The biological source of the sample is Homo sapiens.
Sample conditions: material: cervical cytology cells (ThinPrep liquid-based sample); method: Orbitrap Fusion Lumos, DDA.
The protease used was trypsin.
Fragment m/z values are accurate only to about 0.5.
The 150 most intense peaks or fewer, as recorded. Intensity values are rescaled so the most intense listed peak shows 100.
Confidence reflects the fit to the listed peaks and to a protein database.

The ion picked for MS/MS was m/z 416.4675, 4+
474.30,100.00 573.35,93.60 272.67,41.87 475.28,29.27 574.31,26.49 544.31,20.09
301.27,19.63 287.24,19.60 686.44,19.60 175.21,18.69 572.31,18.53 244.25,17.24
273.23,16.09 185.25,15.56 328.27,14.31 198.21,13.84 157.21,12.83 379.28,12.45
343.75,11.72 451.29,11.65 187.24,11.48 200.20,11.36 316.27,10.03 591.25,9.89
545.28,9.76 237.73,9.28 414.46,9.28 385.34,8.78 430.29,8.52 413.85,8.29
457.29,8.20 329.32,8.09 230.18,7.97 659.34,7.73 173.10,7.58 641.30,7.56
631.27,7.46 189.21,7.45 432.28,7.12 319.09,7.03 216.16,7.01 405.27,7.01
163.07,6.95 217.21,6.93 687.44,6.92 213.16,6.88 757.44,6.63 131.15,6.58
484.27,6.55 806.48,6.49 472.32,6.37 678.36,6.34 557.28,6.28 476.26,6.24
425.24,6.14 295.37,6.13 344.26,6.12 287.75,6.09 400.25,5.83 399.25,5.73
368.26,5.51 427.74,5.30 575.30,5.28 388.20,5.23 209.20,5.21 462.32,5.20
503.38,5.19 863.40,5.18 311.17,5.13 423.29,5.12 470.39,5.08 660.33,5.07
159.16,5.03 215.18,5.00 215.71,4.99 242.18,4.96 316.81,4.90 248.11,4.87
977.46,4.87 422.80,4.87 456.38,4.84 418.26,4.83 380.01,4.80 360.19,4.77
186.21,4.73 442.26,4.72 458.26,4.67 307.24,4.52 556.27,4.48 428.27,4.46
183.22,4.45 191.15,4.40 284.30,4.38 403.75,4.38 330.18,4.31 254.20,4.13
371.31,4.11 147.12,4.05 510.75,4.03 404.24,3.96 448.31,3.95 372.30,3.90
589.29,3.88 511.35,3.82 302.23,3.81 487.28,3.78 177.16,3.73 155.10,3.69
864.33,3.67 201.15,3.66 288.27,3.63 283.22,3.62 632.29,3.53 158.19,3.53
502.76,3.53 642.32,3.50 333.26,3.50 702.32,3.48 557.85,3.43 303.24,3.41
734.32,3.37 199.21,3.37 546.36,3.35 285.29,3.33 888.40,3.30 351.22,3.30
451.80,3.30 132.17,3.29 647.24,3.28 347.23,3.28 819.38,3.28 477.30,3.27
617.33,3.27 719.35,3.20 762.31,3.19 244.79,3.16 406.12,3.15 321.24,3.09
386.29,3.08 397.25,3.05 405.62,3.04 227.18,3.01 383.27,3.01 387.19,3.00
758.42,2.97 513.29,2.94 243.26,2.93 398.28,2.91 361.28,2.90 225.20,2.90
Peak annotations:
* 157.21 = y1-18
* 175.21 = y1
* 237.73 = y5^2+
* 301.27 = y10^3+
* 343.75 = y7^2+
* 368.26 = b4
* 379.28 = y8^2+
* 413.85 = y13^3+ or y9-18^2+
* 425.24 = b5
* 451.29 = y10^2+
* 457.29 = y5-17
* 474.30 = y5
* 475.28 = y5 M+1
* 544.31 = a6
* 572.31 = b6
* 573.35 = y6
* 574.31 = y6 M+1
* 659.34 = b7
* 686.44 = y7
* 687.44 = y7 M+1
* 757.44 = y8
* 758.42 = y8 M+1
* 762.31 = b8
* 819.38 = b9
* 977.46 = b11
Suggested sequence: GGPRGFSCGSAIVGGGKR
Match probability: 0.99
Modifications: none
Molecular formula: C69H115N25O21S
Mass error: -0.7 ppm
Source protein: Keratin, type II cytoskeletal 4 (KRT4, P19013)
Position in protein: 10-27
Precursor neutral mass: 1661.841 Da